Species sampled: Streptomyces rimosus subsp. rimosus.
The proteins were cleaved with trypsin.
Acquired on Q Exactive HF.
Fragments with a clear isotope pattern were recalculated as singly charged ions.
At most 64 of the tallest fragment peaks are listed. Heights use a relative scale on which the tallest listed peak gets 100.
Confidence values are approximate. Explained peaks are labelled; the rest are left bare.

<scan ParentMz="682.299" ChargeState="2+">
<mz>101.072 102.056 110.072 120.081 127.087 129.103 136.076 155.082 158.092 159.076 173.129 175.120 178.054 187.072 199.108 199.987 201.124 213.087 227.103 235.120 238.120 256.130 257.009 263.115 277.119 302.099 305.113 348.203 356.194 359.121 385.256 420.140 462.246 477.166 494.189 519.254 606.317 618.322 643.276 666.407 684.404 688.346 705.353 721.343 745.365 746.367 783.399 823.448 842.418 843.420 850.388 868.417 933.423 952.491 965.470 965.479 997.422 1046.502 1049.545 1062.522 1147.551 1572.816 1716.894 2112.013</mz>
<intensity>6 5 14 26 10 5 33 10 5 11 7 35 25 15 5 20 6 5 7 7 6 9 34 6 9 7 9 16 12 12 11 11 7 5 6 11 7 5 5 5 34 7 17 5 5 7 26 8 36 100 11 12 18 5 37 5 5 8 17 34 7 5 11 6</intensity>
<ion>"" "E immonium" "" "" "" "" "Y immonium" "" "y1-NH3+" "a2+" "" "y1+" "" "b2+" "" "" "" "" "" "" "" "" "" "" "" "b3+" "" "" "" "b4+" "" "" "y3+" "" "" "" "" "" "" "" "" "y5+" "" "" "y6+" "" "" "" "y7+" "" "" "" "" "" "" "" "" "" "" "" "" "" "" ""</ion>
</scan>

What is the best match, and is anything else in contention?
DADGYPGPETWR
Confidence: confident

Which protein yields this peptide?
NlpC/P60 domain-containing protein (SRIMR7_26005, A0ABY3Z630), residues 423 to 434.

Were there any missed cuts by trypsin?
None were missed.